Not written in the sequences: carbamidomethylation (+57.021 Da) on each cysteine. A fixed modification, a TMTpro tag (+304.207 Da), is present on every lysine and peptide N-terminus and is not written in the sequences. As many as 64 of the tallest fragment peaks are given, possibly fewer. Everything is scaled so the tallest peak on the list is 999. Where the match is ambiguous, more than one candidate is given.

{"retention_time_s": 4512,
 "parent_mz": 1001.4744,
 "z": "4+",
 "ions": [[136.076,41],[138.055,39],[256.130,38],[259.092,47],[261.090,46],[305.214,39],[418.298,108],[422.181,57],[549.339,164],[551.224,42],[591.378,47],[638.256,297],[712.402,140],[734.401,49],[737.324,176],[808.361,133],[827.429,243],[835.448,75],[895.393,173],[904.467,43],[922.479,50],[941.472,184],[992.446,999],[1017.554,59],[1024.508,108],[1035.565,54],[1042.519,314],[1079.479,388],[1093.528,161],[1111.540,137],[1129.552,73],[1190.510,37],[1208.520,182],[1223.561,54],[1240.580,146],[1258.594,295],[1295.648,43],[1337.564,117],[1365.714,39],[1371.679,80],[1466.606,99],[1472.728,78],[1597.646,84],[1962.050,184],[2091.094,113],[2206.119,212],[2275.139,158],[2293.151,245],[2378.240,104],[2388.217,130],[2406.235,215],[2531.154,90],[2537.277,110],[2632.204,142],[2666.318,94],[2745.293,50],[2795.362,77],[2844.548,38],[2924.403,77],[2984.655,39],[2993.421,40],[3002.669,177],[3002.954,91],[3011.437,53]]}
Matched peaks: 422.181 = y3, 551.224 = y4, 638.256 = y5, 737.324 = y6, 808.361 = y7, 895.393 = y8, 992.446 = y9, 1079.479 = y10, 1208.520 = y11, 1337.564 = y12, 1466.606 = y13, 1597.646 = y14, 2531.154 = y20, 2632.204 = y21, 2745.293 = y22, 418.298 = b1, 549.339 = b2, 712.402 = b3, 827.429 = b4, 941.472 = b5, 1042.519 = b6, 1129.552 = b7, 1258.594 = b8, 1371.679 = b9, 1472.728 = b10, 1962.050 = b12, 2091.094 = b13, 2206.119 = b14, 2293.151 = b15, 2406.235 = b16, 2537.277 = b17, 2666.318 = b18, 2795.362 = b19, 2924.403 = b20, 3011.437 = b21, 1190.510 = y11-H2O, 1024.508 = b6-H2O, 1111.540 = b7-H2O, 1240.580 = b8-H2O, 2275.139 = b15-H2O, 2388.217 = b16-H2O, 2993.421 = b21-H2O, 2378.240 = a16, 256.130 = int(PSA), 259.092 = int(EE), 261.090 = int(ME), 591.378 = int(TGK), 734.401 = int(GKED), 136.076 = imm. Y, 305.214 = whole tag
Ranking: {"LMYDNTSEITGKEDSIMEEESPSAVSECSR": "secure, 99%"}
Modifications: only the fixed ones; Molecular formula: C153[13C]14H270N38[15N]4O64S3; Mass error: +0.2 ppm; Cleavages seen: 26 of 29; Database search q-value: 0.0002

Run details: The sample derives from Rattus norvegicus. Conditions of this sample: material: hippocampus; time: aged (70 weeks old at start); tmt mix: ethanol gavage and water gavage rats; fraction: 16. Proteins were cut into peptides with trypsin. MS/MS acquired on Q Exactive HF.